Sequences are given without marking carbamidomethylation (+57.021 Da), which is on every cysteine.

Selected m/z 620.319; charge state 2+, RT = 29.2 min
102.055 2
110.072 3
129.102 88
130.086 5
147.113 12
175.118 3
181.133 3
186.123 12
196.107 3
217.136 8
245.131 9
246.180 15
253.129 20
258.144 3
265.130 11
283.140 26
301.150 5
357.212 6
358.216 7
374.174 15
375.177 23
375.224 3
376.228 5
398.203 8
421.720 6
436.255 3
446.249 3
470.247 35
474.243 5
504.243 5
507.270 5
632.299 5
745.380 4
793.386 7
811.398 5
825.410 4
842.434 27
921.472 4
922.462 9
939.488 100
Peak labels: {"y1 +K": 147.113, "y4 +NNE": 504.243, "y5 +Q": 632.299, "y6 +L": 745.380, "y7 +P": 842.434, "y7++": 421.720, "y8 +P": 939.488, "y8++": 470.247, "b3 +[Formyl]-SGK": 301.150, "b4 +P": 398.203, "y1-H2O": 129.102, "y1-NH3": 130.086, "y2-H2O": 258.144, "y7-NH3": 825.410, "y8-H2O": 921.472, "y8-NH3": 922.462, "b3-H2O": 283.140, "int(GK)": 186.123, "int(PPLQ)": 436.255, "imm. E": 102.055}
Leading candidate: [Formyl]-SGKPPLQNNEK 60%; S[Formyl]GKPPLQNNEK 15%; SGK[Formyl]PPLQNNEK 10%
Same sequence; the site is what is uncertain.
Protein match: ATP-binding cassette sub-family D member 3 (Abcd3, P55096)
Measured neutral mass: 1238.623 Da

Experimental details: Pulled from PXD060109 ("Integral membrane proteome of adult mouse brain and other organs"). Taxon: Mus musculus. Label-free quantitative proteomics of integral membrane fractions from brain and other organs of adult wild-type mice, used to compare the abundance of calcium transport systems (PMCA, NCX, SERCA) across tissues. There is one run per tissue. Sample details: genotype: wild type; material: heart; extract: integral membrane fraction (carbonate-extracted); time: adult. Digested with trypsin.